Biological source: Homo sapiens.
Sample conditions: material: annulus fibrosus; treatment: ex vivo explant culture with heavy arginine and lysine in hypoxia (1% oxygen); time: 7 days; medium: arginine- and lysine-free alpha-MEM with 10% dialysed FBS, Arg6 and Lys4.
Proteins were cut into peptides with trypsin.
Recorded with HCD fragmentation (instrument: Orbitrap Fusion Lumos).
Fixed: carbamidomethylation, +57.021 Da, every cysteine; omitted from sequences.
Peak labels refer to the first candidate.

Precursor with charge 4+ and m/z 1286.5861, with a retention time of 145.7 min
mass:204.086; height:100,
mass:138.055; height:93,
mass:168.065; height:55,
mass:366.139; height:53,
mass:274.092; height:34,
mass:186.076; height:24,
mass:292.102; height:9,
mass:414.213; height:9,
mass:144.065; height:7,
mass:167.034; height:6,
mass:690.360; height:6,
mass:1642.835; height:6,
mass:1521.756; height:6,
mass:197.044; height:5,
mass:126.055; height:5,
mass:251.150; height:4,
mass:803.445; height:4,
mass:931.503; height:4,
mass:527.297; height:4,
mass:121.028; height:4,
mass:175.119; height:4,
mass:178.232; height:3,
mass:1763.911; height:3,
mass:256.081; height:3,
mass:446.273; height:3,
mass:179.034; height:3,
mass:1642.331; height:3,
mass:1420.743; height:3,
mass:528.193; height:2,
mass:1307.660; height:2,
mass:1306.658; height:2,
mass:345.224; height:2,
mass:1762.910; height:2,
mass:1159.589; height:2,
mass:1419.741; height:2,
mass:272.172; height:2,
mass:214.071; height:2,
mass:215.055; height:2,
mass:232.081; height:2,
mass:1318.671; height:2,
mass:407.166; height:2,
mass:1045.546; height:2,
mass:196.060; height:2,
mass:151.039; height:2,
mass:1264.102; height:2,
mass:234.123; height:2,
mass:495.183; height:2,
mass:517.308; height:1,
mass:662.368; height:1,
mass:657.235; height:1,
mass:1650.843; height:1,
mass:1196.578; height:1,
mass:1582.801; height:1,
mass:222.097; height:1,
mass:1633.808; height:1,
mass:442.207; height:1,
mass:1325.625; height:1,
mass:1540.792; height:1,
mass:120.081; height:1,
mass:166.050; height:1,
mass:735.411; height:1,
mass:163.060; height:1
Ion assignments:
175.119	y1
345.224	y3
446.273	y4
517.308	y5
1318.671	y12
251.150	b2
414.213	b3
527.297	b4
690.360	b5
803.445	b6
931.503	b7
1045.546	b8
1159.589	b9
1306.658	b10
1419.741	b11
1762.910	b14
662.368	a5
138.055	ox HexNAc fragment
144.065	ox HexNAc fragment
168.065	ox HexNAc-2H2O
186.076	ox HexNAc-H2O
204.086	ox HexNAc
366.139	ox HexHexNAc
528.193	ox Hex2HexNAc
1540.792	Y0^2+
1642.331	Y1^2+
120.081	imm. F
1307.660	b10 13C
1420.743	b11 13C
1642.835	Y1^2+ 13C
1763.911	b14 13C
ID: IHYLYLQNNFITELPVESFQNATGLR carrying about 2061 Da of N-glycan of unsettled composition, taking the precursor as the M+2 isotope peak 90%
Observed mass: 5142.315 Da